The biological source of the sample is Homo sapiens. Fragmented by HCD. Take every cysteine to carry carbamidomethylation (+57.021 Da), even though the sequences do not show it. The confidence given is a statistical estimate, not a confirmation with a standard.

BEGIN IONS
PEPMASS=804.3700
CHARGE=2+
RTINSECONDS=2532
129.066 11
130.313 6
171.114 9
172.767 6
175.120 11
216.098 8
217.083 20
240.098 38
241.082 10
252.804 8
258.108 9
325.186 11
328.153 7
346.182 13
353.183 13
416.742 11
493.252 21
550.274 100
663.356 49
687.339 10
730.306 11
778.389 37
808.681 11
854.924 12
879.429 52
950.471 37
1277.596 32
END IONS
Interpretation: SENPTEATDIGFGNR
Confidence in the match: very strong, 99%
Chemical formula: C66H102N20O27; Matched intensity: 70%; Bonds covered: 10 of 14; Protein: Tyrosine-protein phosphatase non-receptor type 12 (PTPN12, Q05209); Location: 751-765; Species: Homo sapiens; Observed mass: 1606.725 Da; Residues the ladder does not order: S1-E2, P4-E6, G13-N14
Explained peaks: internal IG at 171.11 | y1 at 175.12 | b2 at 217.08 | internal PTE at 328.15 | y3 at 346.18 | y4 at 493.25 | y5 at 550.27 | y6 at 663.36 | y13-H2O++ at 687.34 | y7 at 778.39 | y8 at 879.43 | y9 at 950.47 | y12 at 1277.60